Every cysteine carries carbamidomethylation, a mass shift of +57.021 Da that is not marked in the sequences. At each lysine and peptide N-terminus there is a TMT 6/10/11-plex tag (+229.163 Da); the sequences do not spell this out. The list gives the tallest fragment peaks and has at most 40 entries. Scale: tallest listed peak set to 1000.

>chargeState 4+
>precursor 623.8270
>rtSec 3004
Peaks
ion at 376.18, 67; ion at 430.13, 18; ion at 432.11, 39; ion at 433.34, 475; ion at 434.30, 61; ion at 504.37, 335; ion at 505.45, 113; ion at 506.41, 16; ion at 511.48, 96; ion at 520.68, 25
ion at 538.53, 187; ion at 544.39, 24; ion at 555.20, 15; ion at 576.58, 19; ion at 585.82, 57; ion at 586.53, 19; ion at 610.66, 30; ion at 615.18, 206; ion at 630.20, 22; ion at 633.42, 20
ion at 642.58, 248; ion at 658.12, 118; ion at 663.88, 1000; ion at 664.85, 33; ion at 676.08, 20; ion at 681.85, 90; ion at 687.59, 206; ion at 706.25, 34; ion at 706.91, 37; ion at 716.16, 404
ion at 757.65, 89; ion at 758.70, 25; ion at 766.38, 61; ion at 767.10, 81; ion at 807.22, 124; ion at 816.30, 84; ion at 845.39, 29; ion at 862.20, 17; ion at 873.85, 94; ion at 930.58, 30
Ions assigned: y1 376.18, y2 433.34, y2 isotope 434.30, y3 504.37, y3 isotope 505.45, b9 2+ 585.82, y4 633.42, b10 2+ 642.58, b11-H2O 2+ 706.91, b11 2+ 716.16, b12-H2O 2+ 757.65, b12 2+ 766.38, b13 2+ 816.30, y6-NH3 845.39, b14 2+ 873.85, b15 2+ 930.58
Matches:
1) THSPQTSAMLFTVDNEAGK [very high]
PTMs: only the fixed ones
Formula: C102[13C]8H176N26[15N]2O35S
Calculated mass: 2491.2783 Da
Share of listed intensity explained: 47%
Protein: Alanine--tRNA ligase, cytoplasmic (Aars1, Q8BGQ7)
Organism: Mus musculus
Stretches of unproven order: T1-M9

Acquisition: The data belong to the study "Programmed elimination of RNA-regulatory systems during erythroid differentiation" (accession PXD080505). Organisms in this study: Homo sapiens and Mus musculus. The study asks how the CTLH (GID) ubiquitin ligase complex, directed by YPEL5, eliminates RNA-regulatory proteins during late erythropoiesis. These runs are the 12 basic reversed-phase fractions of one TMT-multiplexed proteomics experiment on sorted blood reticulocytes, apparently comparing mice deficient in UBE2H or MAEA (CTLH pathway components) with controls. Sample conditions: material: sorted blood reticulocytes; method: TMT multiplexed, SPS-MS3 with FAIMS; fraction: BPRP fraction 05. Cleaved with trypsin. The peptide ions were fragmented by CID. Fragment m/z values are accurate only to about 0.5.